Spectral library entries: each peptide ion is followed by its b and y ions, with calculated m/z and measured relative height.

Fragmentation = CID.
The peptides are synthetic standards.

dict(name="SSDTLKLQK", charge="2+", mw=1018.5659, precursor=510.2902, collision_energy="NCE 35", peak_list={
    423.258: (100, "y7^2"),
    504.230: (24, "b5"),
    845.509: (22, "y7"),
    466.774: (18, "y8^2"),
    873.468: (15, "b8"),
    632.325: (10, "b6"),
    745.409: (8, "b7"),
    147.113: (6, "y1"),
    175.071: (6, "b2"),
    275.171: (3, "y2"),
    373.208: (3, "b7^2"),
    437.237: (3, "b8^2"),
    391.146: (2, "b4"),
    629.434: (2, "y5"),
    290.098: (1, "b3"),
    315.221: (1, "y5^2"),
    516.350: (1, "y4")
})

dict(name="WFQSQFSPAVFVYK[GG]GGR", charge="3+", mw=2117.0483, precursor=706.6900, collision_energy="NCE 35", peak_list={
    892.958: (100, "y15^2"),
    694.363: (81, "y5"),
    828.928: (69, "y14^2"),
    604.333: (54, "y10^2"),
    647.849: (50, "y11^2"),
    940.500: (39, "y7"),
    289.162: (38, "y3"),
    531.300: (36, "y4"),
    793.432: (32, "y6"),
    721.383: (30, "y12^2"),
    470.754: (25, "y7^2"),
    677.304: (22, "b5"),
    785.412: (20, "y13^2"),
    334.155: (17, "b2"),
    462.214: (16, "b3"),
    966.492: (15, "y16^2"),
    911.405: (14, "b7"),
    824.373: (13, "b6"),
    1178.563: (13, "b10"),
    397.219: (11, "y6^2"),
    520.288: (11, "y8^2"),
    1079.495: (11, "b9"),
    347.685: (9, "y5^2"),
    549.246: (8, "b4"),
    1207.658: (8, "y10"),
    1039.568: (7, "y8"),
    915.454: (6, "b14^2"),
    943.965: (5, "b15^2"),
    1325.631: (5, "b11"),
    232.140: (4, "y2"),
    555.806: (4, "y9^2"),
    972.476: (3, "b16^2"),
    1008.457: (3, "b8"),
    1110.605: (3, "y9"),
    1294.690: (2, "y11"),
    266.154: (1, "y4^2"),
    1424.700: (1, "b12")
})

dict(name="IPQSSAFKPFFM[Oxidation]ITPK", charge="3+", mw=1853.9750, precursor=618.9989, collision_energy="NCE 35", peak_list={
    822.926: (100, "y14^2"),
    758.897: (95, "y13^2"),
    871.453: (75, "y15^2"),
    498.765: (40, "y8^2"),
    996.522: (30, "y8"),
    715.381: (25, "y12^2"),
    562.812: (15, "y9^2"),
    636.346: (15, "y10^2"),
    671.865: (15, "y11^2"),
    859.467: (15, "b8"),
    244.166: (10, "y2"),
    731.372: (10, "b7"),
    752.401: (10, "y6"),
    806.416: (5, "b14^2")
})

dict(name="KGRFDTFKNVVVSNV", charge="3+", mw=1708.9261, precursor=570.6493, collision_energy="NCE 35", peak_list={
    796.931: (100, "b14^2"),
    696.393: (94, "b12^2"),
    739.909: (48, "b13^2"),
    646.859: (33, "b11^2"),
    553.814: (11, "y10^2"),
    597.325: (9, "b10^2"),
    319.161: (8, "y3"),
    730.409: (7, "y7"),
    302.664: (6, "b5^2"),
    791.423: (6, "y14^2"),
    517.298: (5, "y5"),
    232.129: (4, "y2"),
    418.230: (4, "y4"),
    490.769: (4, "b8^2"),
    503.290: (3, "y9^2"),
    426.722: (2, "b7^2"),
    489.293: (2, "b4"),
    547.791: (2, "b9^2"),
    604.320: (2, "b5")
})

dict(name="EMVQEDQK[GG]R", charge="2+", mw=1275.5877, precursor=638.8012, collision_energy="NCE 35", peak_list={
    789.385: (100, "y5"),
    508.760: (97, "y7^2"),
    660.342: (84, "y4"),
    917.444: (83, "y6"),
    545.315: (65, "y3"),
    417.257: (50, "y2"),
    459.225: (37, "y6^2"),
    261.090: (28, "b2"),
    1016.512: (26, "y7"),
    617.260: (21, "b5"),
    574.280: (19, "y8^2"),
    360.159: (12, "b3"),
    1102.483: (12, "b8"),
    732.287: (11, "b6"),
    488.217: (8, "b4"),
    551.745: (8, "b8^2"),
    860.345: (6, "b7"),
    395.196: (4, "y5^2"),
    330.675: (2, "y4^2")
})

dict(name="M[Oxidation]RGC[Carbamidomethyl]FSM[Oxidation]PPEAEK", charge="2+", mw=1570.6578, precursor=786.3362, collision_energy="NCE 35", peak_list={
    670.341: (100, "y6"),
    902.332: (100, "b7"),
    347.193: (20, "y3"),
    712.818: (20, "y12^2"),
    1225.480: (20, "b10"),
    648.762: (10, "b11^2"),
    1425.560: (10, "b12")
})

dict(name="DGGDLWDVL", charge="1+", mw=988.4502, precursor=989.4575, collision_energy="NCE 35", peak_list={
    858.363: (100, "b8"),
    759.294: (14, "b7"),
    644.267: (12, "b6"),
    458.188: (2, "b5"),
    532.277: (2, "y4")
})

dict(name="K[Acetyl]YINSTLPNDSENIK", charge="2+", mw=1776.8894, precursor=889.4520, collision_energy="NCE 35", peak_list={
    916.437: (100, "y8"),
    862.467: (25, "b7"),
    1029.521: (20, "y9"),
    1331.644: (15, "y12"),
    1130.569: (11, "y10"),
    1217.601: (11, "y11"),
    447.260: (9, "b3"),
    1444.728: (9, "y13"),
    590.314: (6, "y5"),
    749.383: (6, "b6"),
    334.176: (5, "b2"),
    561.303: (5, "b4"),
    1631.791: (4, "b14"),
    648.335: (3, "b5"),
    1188.589: (3, "b10"),
    374.240: (2, "y3"),
    705.341: (2, "y6"),
    722.868: (2, "y13^2"),
    816.399: (2, "b14^2"),
    819.384: (2, "y7"),
    1275.622: (1, "b11"),
    1404.664: (1, "b12")
})

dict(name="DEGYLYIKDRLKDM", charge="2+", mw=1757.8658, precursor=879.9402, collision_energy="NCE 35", peak_list={
    747.901: (100, "b12^2"),
    805.415: (99, "b13^2"),
    822.427: (98, "y13^2"),
    757.905: (65, "y12^2"),
    1181.635: (56, "y9"),
    905.487: (48, "y7"),
    1018.571: (46, "y8"),
    662.365: (44, "y5"),
    777.392: (36, "y6"),
    1097.515: (30, "b9"),
    1294.719: (19, "y10"),
    647.863: (18, "y10^2"),
    741.309: (17, "b6"),
    578.246: (14, "b5"),
    683.854: (12, "b11^2"),
    465.162: (11, "b4"),
    1366.700: (11, "b11"),
    302.098: (10, "b3"),
    627.312: (10, "b10^2"),
    729.395: (10, "y11^2"),
    854.393: (9, "b7"),
    1253.616: (9, "b10"),
    393.180: (7, "y3"),
    506.264: (7, "y4"),
    982.488: (4, "b8"),
    509.789: (3, "y8^2"),
    591.321: (3, "y9^2"),
    453.247: (2, "y7^2"),
    1514.804: (2, "y12"),
    549.261: (1, "b9^2"),
    1494.795: (1, "b12")
})

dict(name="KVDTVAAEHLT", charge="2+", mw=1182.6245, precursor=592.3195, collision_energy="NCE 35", peak_list={
    532.790: (100, "b10^2"),
    476.248: (63, "b9^2"),
    570.288: (12, "y5"),
    814.430: (12, "b8"),
    951.489: (12, "b9"),
    641.325: (11, "y6"),
    543.314: (10, "b5"),
    956.468: (10, "y9"),
    1055.537: (9, "y10"),
    841.441: (8, "y8"),
    499.251: (5, "y4"),
    685.388: (5, "b7"),
    343.198: (4, "b3"),
    370.208: (4, "y3"),
    614.351: (4, "b6"),
    740.394: (4, "y7"),
    528.272: (3, "y10^2"),
    233.150: (2, "y2"),
    478.738: (2, "y9^2"),
    228.171: (1, "b2"),
    370.701: (1, "y7^2"),
    444.245: (1, "b4")
})

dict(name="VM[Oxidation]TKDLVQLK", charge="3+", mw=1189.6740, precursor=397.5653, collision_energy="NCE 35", peak_list={
    546.310: (100, "y9^2"),
    472.792: (99, "y8^2"),
    388.255: (93, "y3"),
    487.324: (55, "y4"),
    352.686: (22, "b6^2"),
    296.144: (19, "b5^2"),
    715.435: (17, "y6"),
    600.408: (16, "y5"),
    704.365: (13, "b6"),
    247.111: (12, "b2"),
    591.281: (11, "b5"),
    260.197: (8, "y2"),
    244.166: (7, "y4^2"),
    300.708: (6, "y5^2"),
    422.269: (6, "y7^2"),
    147.113: (5, "y1"),
    466.250: (5, "b8^2"),
    238.631: (4, "b4^2"),
    348.159: (4, "b3"),
    358.221: (4, "y6^2"),
    130.602: (3, "y2^2"),
    476.254: (3, "b4"),
    522.792: (3, "b9^2"),
    803.433: (2, "b7"),
    931.492: (1, "b8")
})